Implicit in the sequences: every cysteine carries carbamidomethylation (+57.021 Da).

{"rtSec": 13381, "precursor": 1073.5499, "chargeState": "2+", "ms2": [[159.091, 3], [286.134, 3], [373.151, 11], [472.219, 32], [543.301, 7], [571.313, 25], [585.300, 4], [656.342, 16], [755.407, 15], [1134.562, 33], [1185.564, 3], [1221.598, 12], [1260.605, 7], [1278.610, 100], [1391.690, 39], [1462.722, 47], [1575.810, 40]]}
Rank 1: VGEWVLAIGSPFGFDHSVTK
Assignment confidence: 90%
Chemical formula: C101H148N24O28
Calculated monoisotopic mass: 2145.0895 Da
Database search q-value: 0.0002
Protein: Probable periplasmic serine endoprotease DegP-like (Pput_4291, A5W8F5)
Observed mass: 2145.085 Da
Order taken from the database: V1-W4, V5-L6, P11-D15, H16-K20
Peak assignments:
immonium W: 159.091
GEW internal: 373.151
b(4): 472.219
y(5): 571.313
b(7): 755.407
y(10): 1134.562
y(11): 1221.598
y(12)-18: 1260.605
y(12): 1278.610
y(13): 1391.690
y(14): 1462.722
b(15): 1575.810

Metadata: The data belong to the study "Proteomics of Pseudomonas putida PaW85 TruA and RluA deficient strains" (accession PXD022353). The origin of the sample is Pseudomonas putida KT2440. Protease for the digest: trypsin. Measured on LTQ Orbitrap XL.